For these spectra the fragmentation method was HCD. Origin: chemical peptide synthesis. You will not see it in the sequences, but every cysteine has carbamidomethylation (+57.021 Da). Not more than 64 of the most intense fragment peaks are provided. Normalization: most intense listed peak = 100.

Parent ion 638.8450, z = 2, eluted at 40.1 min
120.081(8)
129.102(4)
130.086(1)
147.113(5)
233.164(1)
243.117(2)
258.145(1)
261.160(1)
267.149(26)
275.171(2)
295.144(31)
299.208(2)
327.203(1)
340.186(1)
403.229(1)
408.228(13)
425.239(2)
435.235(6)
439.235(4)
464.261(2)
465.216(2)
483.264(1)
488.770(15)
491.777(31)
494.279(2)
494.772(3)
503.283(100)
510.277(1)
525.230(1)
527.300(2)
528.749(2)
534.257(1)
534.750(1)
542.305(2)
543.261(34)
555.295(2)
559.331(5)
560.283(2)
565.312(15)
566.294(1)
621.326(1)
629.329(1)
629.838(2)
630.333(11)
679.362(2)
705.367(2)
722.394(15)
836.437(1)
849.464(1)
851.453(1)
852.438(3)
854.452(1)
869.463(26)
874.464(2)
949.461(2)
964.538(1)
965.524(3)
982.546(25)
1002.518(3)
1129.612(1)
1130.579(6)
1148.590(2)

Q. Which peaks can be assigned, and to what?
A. 120.081: F immonium, 129.102: y_1-H2O, 130.086: y_1-NH3, 147.113: y_1, 233.164: int(FL-CO), 258.145: y_2-NH3, 261.160: int(FL), 267.149: a_2, 275.171: y_2, 295.144: b_2, 403.229: y_3, 408.228: b_3, 435.235: y_6^2, 483.264: y_7-NH3^2, 491.777: y_7^2, 527.300: a_4, 542.305: y_4-NH3, 555.295: b_4, 559.331: y_4, 565.312: y_8^2, 629.838: parent-H2O^2, 630.333: parent-NH3^2, 705.367: y_5-NH3, 722.394: y_5, 852.438: y_6-NH3, 869.463: y_6, 874.464: b_6, 965.524: y_7-NH3, 982.546: y_7, 1002.518: b_7, 1129.612: y_8, 1130.579: b_8

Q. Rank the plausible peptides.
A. FFLFYRQQK, probability 99%

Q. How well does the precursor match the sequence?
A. The expected m/z is 638.8455, making the error -0.8 ppm.

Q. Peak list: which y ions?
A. y1, y2, y3, y4, y5, y6, y7 and y8.

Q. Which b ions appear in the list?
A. b2, b3, b4, b6, b7 and b8.